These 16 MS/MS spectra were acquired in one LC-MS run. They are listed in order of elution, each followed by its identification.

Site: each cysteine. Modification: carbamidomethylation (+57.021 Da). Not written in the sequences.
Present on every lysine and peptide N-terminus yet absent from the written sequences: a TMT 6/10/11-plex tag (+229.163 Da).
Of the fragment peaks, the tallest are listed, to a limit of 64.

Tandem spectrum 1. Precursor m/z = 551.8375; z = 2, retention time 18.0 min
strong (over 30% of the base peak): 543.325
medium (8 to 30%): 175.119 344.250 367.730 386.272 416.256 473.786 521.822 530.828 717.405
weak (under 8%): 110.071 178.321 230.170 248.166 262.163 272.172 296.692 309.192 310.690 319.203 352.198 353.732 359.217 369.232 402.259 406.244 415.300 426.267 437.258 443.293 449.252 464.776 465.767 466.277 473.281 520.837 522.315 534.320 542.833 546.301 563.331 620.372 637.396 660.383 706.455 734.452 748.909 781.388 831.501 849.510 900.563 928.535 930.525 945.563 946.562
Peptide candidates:
#1 RGPPPPPR (prob. 99%)
Chemical formula: C47[13C]4H84N15[15N]O11; Monoisotopic mass: 1101.6610 Da; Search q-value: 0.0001; Order taken from the database: none
Matched peaks: 543.33 precursor-NH3(2+); 367.73 b5(2+); 717.41 y7; 416.26 b6(2+); 386.27 b1; 175.12 y1; 319.20 b4(2+); 660.38 y6; 542.83 precursor-H2O(2+); 310.69 b4-NH3(2+); 230.17 whole tag; 426.27 b2-NH3; 352.20 y3-NH3; 443.29 b2; 466.28 y4; 272.17 y2; 449.25 y4-NH3; 563.33 y5; 734.45 b5; 620.37 b4-NH3; 831.50 b6; 359.22 b5-NH3(2+); 546.30 y5-NH3; 706.46 a5; 637.40 b4; 415.30 a2

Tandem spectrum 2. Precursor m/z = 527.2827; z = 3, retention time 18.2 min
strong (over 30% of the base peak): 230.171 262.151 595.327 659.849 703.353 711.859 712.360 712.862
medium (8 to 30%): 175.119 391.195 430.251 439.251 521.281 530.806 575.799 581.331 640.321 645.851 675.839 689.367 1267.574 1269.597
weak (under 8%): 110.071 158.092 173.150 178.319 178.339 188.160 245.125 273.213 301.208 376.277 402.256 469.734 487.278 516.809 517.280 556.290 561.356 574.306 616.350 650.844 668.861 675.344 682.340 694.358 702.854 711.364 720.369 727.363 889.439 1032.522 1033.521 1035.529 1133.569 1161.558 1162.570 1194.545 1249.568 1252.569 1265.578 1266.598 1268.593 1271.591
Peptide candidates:
#1 AEGSEKEESR (prob. 99%)
Chemical formula: C59[13C]8H112N16[15N]2O25; Monoisotopic mass: 1578.8255 Da; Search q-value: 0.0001; Order taken from the database: G3-S4
Matched peaks: 659.85 b8(2+); 262.15 y2; 703.35 b5; 595.33 b7(2+); 230.17 whole tag; 175.12 y1; 530.81 b6(2+); 575.80 y8(2+); 521.28 precursor-H2O(3+); 430.25 b2; 439.25 y5(2+); 640.32 y9(2+); 391.20 y3; 158.09 y1-NH3; 574.31 b4; 301.21 b1; 245.13 y2-NH3; 694.36 b9-H2O(2+); 273.21 a1; 402.26 a2; 556.29 b4-H2O; 650.84 b8-H2O(2+); 1133.57 y8-NH3; 616.35 internal-EKE

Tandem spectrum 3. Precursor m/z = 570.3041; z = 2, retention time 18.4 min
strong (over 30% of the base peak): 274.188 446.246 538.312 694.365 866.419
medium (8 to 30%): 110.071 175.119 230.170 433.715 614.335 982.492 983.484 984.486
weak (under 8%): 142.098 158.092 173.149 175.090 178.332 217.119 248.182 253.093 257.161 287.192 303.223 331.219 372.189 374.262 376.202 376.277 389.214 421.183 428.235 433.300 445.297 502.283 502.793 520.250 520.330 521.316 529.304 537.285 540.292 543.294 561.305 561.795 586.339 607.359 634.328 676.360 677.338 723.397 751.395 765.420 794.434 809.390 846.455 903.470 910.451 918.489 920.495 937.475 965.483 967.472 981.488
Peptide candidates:
#1 TDPAHDVR (prob. 99%)
Chemical formula: C45[13C]4H79N14[15N]O16; Monoisotopic mass: 1138.5934 Da; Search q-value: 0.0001; Order taken from the database: none
Matched peaks: 274.19 y2; 446.25 b2; 694.37 y6; 866.42 b6; 230.17 whole tag; 175.12 y1; 433.72 b6(2+); 614.34 b4; 110.07 Imm-H; 421.18 internal-DPAH; 561.31 precursor-H2O(2+); 331.22 b1; 561.80 precursor-NH3(2+); 257.16 y2-NH3; 751.40 b5; 253.09 internal-HD; 586.34 a4; 723.40 a5; 158.09 y1-NH3; 965.48 b7; 376.20 b5(2+); 677.34 y6-NH3; 809.39 y7; 372.19 y3-NH3; 389.21 y3; 520.25 internal-PAHDV; 428.24 b2-H2O; 303.22 a1; 543.29 b3; 676.36 y6-H2O

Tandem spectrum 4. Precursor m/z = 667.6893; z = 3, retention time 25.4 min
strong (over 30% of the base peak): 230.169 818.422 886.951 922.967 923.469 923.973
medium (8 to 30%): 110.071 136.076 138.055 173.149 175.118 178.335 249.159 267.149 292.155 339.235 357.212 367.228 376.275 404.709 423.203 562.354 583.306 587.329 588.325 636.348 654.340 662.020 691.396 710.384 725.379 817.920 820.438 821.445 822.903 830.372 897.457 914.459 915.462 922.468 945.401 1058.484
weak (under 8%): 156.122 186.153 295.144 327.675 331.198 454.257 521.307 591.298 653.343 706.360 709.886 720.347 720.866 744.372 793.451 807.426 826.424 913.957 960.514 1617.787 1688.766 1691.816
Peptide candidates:
#1 HSEAATAQREEWK (prob. 99%)
Chemical formula: C81[13C]8H139N23[15N]2O27; Monoisotopic mass: 2000.0481 Da; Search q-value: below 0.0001; Order taken from the database: Q8-R9
Matched peaks: 230.17 whole tag; 818.42 y12(2+) isotope; 376.28 y1; 562.35 y2; 817.92 y12(2+); 367.23 b1; 583.31 b3; 820.44 y4; 339.24 a1; 654.34 b4; 691.40 y3; 710.38 y10(2+) isotope; 404.71 b6-H2O(2+); 110.07 Imm-H; 725.38 b5; 292.16 b3(2+); 662.02 precursor-NH3(3+); 588.33 y7(2+); 897.46 b7; 327.68 b4(2+); 709.89 y10(2+); 1617.79 y12-NH3; 720.35 b11(2+); 454.26 b2; 826.42 b6

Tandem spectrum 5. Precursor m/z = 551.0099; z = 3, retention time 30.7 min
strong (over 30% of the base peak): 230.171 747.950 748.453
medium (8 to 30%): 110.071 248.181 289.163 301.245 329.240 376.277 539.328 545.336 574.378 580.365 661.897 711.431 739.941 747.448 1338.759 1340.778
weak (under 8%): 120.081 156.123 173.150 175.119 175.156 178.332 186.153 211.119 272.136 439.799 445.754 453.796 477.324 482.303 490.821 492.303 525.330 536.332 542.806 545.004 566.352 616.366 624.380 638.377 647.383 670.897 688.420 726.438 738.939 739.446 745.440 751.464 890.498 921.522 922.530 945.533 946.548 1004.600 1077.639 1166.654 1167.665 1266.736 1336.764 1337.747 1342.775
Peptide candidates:
#1 VYGKGNPTK (prob. 99%)
Chemical formula: C67[13C]12H130N15[15N]3O19; Monoisotopic mass: 1650.0073 Da; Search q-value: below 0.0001; Order taken from the database: G3-K4
Matched peaks: 230.17 whole tag; 661.90 y8(2+); 574.38 y3; 539.33 b6(2+); 329.24 b1; 376.28 y1; 545.34 precursor-NH3(3+); 301.25 a1; 580.37 y7(2+); 745.44 y5; 492.30 b2; 545.00 precursor-H2O(3+); 477.32 y2; 1077.64 b6; 688.42 y4; 638.38 b8(2+); 453.80 b4(2+); 482.30 b5(2+)

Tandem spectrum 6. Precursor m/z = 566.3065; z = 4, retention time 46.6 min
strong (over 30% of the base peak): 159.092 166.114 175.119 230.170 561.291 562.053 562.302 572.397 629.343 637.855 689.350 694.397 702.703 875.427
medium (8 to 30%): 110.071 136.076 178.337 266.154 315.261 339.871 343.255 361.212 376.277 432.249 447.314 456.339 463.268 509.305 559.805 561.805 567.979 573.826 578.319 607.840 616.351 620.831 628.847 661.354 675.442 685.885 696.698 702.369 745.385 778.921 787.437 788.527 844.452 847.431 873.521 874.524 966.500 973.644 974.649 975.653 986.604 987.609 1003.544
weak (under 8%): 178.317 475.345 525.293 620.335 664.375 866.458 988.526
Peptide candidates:
#1 MAEQWLQEKEAERR (prob. 99%)
Chemical formula: C92[13C]8H162N26[15N]2O29S; Monoisotopic mass: 2261.1992 Da; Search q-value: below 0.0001; Order taken from the database: K9-E10, A11-E12
Matched peaks: 689.35 b4; 159.09 Imm-W; 561.29 b3; 637.86 y8(2+); 175.12 y1; 629.34 y8-NH3(2+); 694.40 y9(2+); 230.17 whole tag; 562.30 precursor-NH3(4+) isotope; 875.43 b5; 166.11 y2(2+); 562.05 precursor-NH3(4+); 432.25 b2; 685.89 y9-NH3(2+); 787.44 y10(2+); 573.83 y7(2+); 966.50 b12(2+); 266.15 y4(2+); 628.85 y8-H2O(2+); 661.35 a4; 463.27 y9(3+); 696.70 b13(3+); 361.21 b1; 509.31 y6(2+); 616.35 internal-EKE; 847.43 a5; 778.92 y10-NH3(2+); 561.81 precursor-H2O(4+); 567.98 y11(3+); 339.87 y6(3+); 866.46 b10(2+); 525.29 y10(3+)

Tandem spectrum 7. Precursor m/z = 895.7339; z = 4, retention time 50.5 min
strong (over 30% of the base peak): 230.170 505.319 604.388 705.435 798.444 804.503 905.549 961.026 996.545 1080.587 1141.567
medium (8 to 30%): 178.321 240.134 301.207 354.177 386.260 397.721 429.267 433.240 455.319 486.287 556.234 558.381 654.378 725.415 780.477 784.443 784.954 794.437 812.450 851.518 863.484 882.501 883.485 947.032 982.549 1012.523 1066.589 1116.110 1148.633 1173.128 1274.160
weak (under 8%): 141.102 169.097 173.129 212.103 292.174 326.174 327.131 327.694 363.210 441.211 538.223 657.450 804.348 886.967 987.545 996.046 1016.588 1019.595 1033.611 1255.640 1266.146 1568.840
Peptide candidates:
#1 AQGPAASAEEPKPVEAPAANSDQTVTVKE (prob. 99%)
Chemical formula: C146[13C]12H258N37[15N]3O53; Monoisotopic mass: 3578.9037 Da; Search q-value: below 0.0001; Order taken from the database: P4-A5, P11-K12, P13-E15, P17-A18, K28-E29
Matched peaks: 705.44 y4; 996.55 b16(2+); 798.44 b12(2+); 505.32 y2; 961.03 b15(2+); 804.50 y5; 230.17 whole tag; 604.39 y3; 1080.59 b18(2+); 905.55 y6; 1141.57 b10; 725.42 b6; 1116.11 b19(2+); 654.38 b5; 1012.52 b9; 812.45 b7; 851.52 internal-PKPVEA; 1173.13 b20(2+); 486.29 b3; 883.49 b8; 429.27 b2; 1274.16 b22(2+); 556.23 internal-PAANSD; 354.18 internal-QGPA; 780.48 internal-PKPVE; 558.38 internal-TVK; 1148.63 y8; 794.44 b7-H2O; 455.32 internal-PK; 301.21 b1; 240.13 internal-PAA; 1033.61 y7; 169.10 internal-PA; 1016.59 y7-NH3; 141.10 internal-PA-CO; 987.55 b16-H2O(2+); 441.21 internal-PAANS; 326.17 internal-PVE; 657.45 internal-VTVK

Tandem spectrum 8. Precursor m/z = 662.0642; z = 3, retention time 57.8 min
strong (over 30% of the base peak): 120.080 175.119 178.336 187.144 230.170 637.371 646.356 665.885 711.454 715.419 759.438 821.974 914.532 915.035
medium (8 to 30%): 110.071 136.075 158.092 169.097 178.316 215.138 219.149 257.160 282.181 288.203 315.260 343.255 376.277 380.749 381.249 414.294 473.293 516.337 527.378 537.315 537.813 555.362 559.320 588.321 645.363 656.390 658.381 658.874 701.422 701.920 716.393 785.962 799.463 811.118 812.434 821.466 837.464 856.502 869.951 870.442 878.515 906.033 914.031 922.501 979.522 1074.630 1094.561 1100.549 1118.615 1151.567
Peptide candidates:
#1 IAIKNCDGVPALVR (prob. 99%)
Chemical formula: C82[13C]8H156N22[15N]2O23S; Monoisotopic mass: 1983.1705 Da; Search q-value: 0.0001; Order taken from the database: N5-D7, P10-A11, L12-V13
Matched peaks: 230.17 whole tag; 175.12 y1; 711.45 y7; 637.37 b7(2+); 821.97 y13(2+) isotope; 665.89 b8(2+); 715.42 b9(2+); 799.46 b11(2+); 343.26 b1; 555.36 y5; 821.47 y13(2+); 315.26 a1; 414.29 b2; 1100.55 y10; 381.25 internal-VPAL; 656.39 precursor-NH3(3+); 785.96 y12(2+); 527.38 b3; 282.18 internal-PAL; 158.09 y1-NH3; 257.16 y2-NH3

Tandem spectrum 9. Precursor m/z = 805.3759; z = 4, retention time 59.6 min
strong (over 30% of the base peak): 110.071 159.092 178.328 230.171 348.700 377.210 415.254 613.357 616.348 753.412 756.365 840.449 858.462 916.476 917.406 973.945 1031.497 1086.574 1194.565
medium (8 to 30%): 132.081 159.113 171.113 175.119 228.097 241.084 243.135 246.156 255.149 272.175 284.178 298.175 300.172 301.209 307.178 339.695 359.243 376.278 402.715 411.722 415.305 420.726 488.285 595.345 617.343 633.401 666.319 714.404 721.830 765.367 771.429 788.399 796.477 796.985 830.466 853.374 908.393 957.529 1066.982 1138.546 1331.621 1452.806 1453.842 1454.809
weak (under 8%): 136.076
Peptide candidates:
#1 ANPTTGSVEWLEEDEHYDYHQEIAR (prob. 99%)
Chemical formula: C138[13C]4H205N36[15N]O49; Monoisotopic mass: 3217.4791 Da; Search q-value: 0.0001; Order taken from the database: P3-T4, E12-E15
Matched peaks: 415.25 b2; 159.09 Imm-W; 1086.57 b9; 1194.57 y9; 1031.50 y8; 916.48 y7; 840.45 b7-H2O; 613.36 b4; 616.35 y5; 230.17 whole tag; 858.46 b7; 753.41 y6; 377.21 y6(2+); 973.95 y15(2+); 110.07 Imm-H; 917.41 y14(2+); 175.12 y1; 1066.98 y16(2+); 771.43 b6; 666.32 y10(2+); 1331.62 y10; 908.39 y14-H2O(2+); 957.53 b8; 714.40 b5; 359.24 y3; 301.21 b1; 488.29 y4; 595.35 b4-H2O; 246.16 y2; 721.83 y11-H2O(2+); 830.47 a7; 243.14 internal-LE; 300.17 internal-WL; 136.08 Imm-Y

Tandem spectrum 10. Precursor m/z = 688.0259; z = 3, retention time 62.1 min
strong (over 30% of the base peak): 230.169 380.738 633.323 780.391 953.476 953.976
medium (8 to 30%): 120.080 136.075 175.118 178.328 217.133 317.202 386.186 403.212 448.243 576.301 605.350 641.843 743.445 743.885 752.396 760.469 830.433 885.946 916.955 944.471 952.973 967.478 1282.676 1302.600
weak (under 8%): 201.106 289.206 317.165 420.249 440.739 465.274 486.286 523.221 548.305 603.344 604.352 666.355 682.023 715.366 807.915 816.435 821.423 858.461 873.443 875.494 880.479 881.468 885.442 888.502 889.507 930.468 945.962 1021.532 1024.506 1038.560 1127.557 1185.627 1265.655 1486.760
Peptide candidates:
#1 SMQGFPFYDKPMR (prob. 99%)
Chemical formula: C89[13C]8H146N20[15N]2O23S2; Monoisotopic mass: 2061.0582 Da; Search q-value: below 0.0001; Order taken from the database: P11-M12
Matched peaks: 380.74 y4(2+); 633.32 b4; 780.39 b5; 230.17 whole tag; 752.40 a5; 760.47 y4; 1282.68 y8; 641.84 y8(2+); 120.08 Imm-F; 1302.60 b9; 175.12 y1; 830.43 b10(2+); 403.21 y3; 576.30 b3; 317.20 b1; 944.47 b12(2+); 448.24 b2; 386.19 y3-NH3; 743.45 y4-NH3; 136.08 Imm-Y; 743.89 y10(2+); 1038.56 y6; 873.44 y12(2+); 875.49 y5; 1185.63 y7; 880.48 internal-PFYDK; 523.22 internal-PFYD; 682.02 precursor-H2O(3+); 858.46 y5-NH3; 807.92 y11(2+); 1024.51 b7; 548.31 a3; 821.42 b10-H2O(2+); 289.21 a1; 1265.66 y8-NH3; 1021.53 y6-NH3; 420.25 a2; 1486.76 y10

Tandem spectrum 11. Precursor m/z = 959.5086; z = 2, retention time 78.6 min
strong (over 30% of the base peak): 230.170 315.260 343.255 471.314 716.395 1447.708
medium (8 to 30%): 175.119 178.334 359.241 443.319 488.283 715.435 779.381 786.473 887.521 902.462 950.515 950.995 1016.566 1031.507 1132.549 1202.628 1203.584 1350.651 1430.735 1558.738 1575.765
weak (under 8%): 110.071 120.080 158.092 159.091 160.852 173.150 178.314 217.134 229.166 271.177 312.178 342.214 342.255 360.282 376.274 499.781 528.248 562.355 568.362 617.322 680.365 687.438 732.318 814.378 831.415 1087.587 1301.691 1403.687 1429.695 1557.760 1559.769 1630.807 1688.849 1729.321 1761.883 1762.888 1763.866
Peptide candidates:
#1 LQPFATEADVEEALR (prob. 99%)
Chemical formula: C82[13C]4H137N20[15N]O28; Monoisotopic mass: 1917.0046 Da; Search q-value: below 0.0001; Order taken from the database: none
Matched peaks: 1447.71 y13; 471.31 b2; 343.26 b1; 230.17 whole tag; 716.40 y6; 315.26 a1; 1202.63 b9; 175.12 y1; 443.32 a2; 902.46 y8; 1203.58 y11; 359.24 y3; 488.28 y4; 1132.55 y10; 715.44 b4; 786.47 b5; 951.00 precursor-NH3(2+); 1558.74 y14-NH3; 887.52 b6; 1031.51 y9; 779.38 y14-H2O(2+); 1350.65 y12; 1016.57 b7; 950.52 precursor-H2O(2+); 1575.77 y14; 1430.74 b11; 831.42 y7; 687.44 a4; 120.08 Imm-F; 1557.76 y14-H2O; 1087.59 b8; 617.32 y5; 1301.69 b10; 271.18 y2-NH3; 158.09 y1-NH3; 342.21 y3-NH3; 1559.77 b12; 568.36 b3; 1429.70 y13-H2O; 1630.81 b13

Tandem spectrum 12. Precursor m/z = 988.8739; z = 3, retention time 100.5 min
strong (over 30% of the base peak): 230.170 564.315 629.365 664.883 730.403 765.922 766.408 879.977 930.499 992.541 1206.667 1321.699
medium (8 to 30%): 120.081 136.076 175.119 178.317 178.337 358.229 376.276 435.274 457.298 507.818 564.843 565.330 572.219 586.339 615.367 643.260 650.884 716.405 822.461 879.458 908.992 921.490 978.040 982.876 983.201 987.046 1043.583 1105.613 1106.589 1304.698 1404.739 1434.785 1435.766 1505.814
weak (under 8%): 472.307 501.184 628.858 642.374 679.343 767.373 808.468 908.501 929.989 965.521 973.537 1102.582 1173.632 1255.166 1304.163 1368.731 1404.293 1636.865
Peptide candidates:
#1 QVEKANEAMAIDTLLISDELFR (prob. 99%)
Chemical formula: C125[13C]8H220N30[15N]2O41S; Monoisotopic mass: 2963.6044 Da; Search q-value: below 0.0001; Order taken from the database: I16-S17, L20-F21
Matched peaks: 765.92 b10(2+); 664.88 b8(2+); 730.40 b9(2+); 879.98 b12(2+); 629.37 b7(2+); 992.54 y8; 1321.70 y11; 564.32 y4; 1206.67 y10; 930.50 b13(2+); 230.17 whole tag; 983.20 precursor-NH3(3+); 879.46 y7; 175.12 y1; 822.46 b11(2+); 987.05 b14(2+); 921.49 b13-H2O(2+); 358.23 b1; 1043.58 b15(2+); 564.84 b6(2+); 1434.79 y12; 1505.81 y13; 978.04 b14-H2O(2+); 120.08 Imm-F; 586.34 b3; 982.88 precursor-H2O(3+); 1105.61 y9; 507.82 b5(2+); 457.30 b2; 435.27 y3; 679.34 y5; 472.31 b4(2+); 1636.87 y14

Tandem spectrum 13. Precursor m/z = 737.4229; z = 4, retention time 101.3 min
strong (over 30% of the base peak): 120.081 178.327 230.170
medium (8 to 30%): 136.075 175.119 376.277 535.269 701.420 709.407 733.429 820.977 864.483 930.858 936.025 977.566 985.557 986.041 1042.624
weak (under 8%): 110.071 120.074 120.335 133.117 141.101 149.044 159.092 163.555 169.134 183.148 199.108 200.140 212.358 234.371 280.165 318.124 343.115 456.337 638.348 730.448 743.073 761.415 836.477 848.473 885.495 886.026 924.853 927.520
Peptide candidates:
#1 LIMNYLVTEGFKEAAEKFR (prob. 90%)
Chemical formula: C128[13C]12H223N28[15N]3O35S; Monoisotopic mass: 2945.6657 Da; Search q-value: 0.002; Order taken from the database: L1-I2, M3-N4, G10-F18
Matched peaks: 120.08 Imm-F; 230.17 whole tag; 136.08 Imm-Y; 701.42 b4; 864.48 b5; 985.56 y13(2+); 936.03 y12(2+); 820.98 y10(2+); 175.12 y1; 977.57 b6; 456.34 b2; 885.50 y11(2+); 924.85 b18(3+)

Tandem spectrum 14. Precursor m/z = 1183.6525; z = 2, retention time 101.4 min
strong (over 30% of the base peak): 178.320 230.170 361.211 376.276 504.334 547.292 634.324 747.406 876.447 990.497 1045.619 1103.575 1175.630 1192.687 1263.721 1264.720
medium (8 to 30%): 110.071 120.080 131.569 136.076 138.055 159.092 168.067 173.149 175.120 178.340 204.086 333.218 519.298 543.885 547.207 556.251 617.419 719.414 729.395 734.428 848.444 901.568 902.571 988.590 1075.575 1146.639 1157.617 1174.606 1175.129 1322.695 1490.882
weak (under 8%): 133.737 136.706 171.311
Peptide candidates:
#1 MWSIENIAFGSGGGLLQK (prob. 99%)
Chemical formula: C102[13C]8H174N24[15N]2O29S; Monoisotopic mass: 2365.2870 Da; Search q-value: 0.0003; Order taken from the database: G12-L15
Matched peaks: 230.17 whole tag; 990.50 b6; 376.28 y1; 634.32 b3; 1175.63 precursor-NH3(2+) isotope; 361.21 b1; 876.45 b5; 1045.62 y9; 504.33 y2; 1264.72 y11 isotope; 547.29 b2; 1263.72 y11; 1192.69 y10; 1103.58 b7; 747.41 b4; 1174.61 b8; 617.42 y3; 1175.13 precursor-NH3(2+); 902.57 y7 isotope; 901.57 y7; 333.22 a1; 988.59 y8; 519.30 a2; 719.41 a4; 1075.58 a7; 729.40 b4-H2O; 120.08 Imm-F; 159.09 Imm-W

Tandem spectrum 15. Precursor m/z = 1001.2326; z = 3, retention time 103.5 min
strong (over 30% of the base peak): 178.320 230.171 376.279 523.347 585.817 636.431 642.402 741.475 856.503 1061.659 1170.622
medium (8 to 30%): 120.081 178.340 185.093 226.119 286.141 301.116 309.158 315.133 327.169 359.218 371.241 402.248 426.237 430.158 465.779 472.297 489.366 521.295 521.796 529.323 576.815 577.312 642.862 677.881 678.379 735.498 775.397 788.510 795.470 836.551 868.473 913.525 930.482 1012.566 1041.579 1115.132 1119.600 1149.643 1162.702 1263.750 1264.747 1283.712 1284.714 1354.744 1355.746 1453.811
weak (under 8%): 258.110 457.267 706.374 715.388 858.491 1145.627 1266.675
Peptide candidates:
#1 ELGLVDGQELAVADVTTPQTVLFK (prob. 99%)
Chemical formula: C130[13C]8H227N29[15N]2O42; Monoisotopic mass: 3000.6789 Da; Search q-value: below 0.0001; Order taken from the database: A13-V15, P18-Q19
Matched peaks: 1061.66 y7; 741.48 b5; 642.40 b4; 1170.62 b9; 376.28 y1; 856.50 b6; 523.35 y2; 636.43 y3; 230.17 whole tag; 836.55 y5; 1264.75 y9 isotope; 1041.58 b8; 1284.71 b10 isotope; 913.53 b7; 430.16 internal-DGQE; 1355.75 b11 isotope; 1263.75 y9; 1354.74 b11; 301.12 internal-DGQ; 735.50 y4; 1162.70 y8; 1283.71 b10; 226.12 internal-PQ; 120.08 Imm-F; 327.17 internal-TPQ; 1453.81 b12; 309.16 internal-TPQ-H2O; 529.32 b3; 359.22 b1; 472.30 b2; 315.13 internal-GQE; 286.14 internal-VAD; 426.24 internal-PQTV; 258.11 internal-QE; 1266.68 b10-NH3

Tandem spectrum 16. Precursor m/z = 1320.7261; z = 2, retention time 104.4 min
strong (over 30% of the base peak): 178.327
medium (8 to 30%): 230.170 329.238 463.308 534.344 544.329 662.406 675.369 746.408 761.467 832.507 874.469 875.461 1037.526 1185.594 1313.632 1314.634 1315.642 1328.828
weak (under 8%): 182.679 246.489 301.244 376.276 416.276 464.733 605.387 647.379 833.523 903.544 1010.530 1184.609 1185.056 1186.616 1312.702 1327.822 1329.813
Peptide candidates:
#1 VSQMAQYFEPLTLAAVGAASK (prob. 99%)
Chemical formula: C114[13C]8H196N26[15N]2O34S; Monoisotopic mass: 2639.4399 Da; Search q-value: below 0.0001; Order taken from the database: P10-L13
Matched peaks: 230.17 whole tag; 662.41 y5; 874.47 b6; 675.37 b4; 329.24 b1; 1315.64 b9 2nd isotope; 1314.63 b9 isotope; 832.51 y7; 1037.53 b7; 463.31 y2; 1313.63 b9; 761.47 y6; 746.41 b5; 534.34 y3; 544.33 b3; 376.28 y1; 647.38 a4; 1327.82 y12; 416.28 b2; 903.54 y8; 1184.61 b8; 605.39 y4; 301.24 a1

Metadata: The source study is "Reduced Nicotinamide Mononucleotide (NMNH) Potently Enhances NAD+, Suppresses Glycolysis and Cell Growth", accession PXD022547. Source organism: Homo sapiens. The sample: material: cultured cells. Digestion enzyme: trypsin. MS2 spectra: HCD, acquired on Orbitrap Fusion Lumos.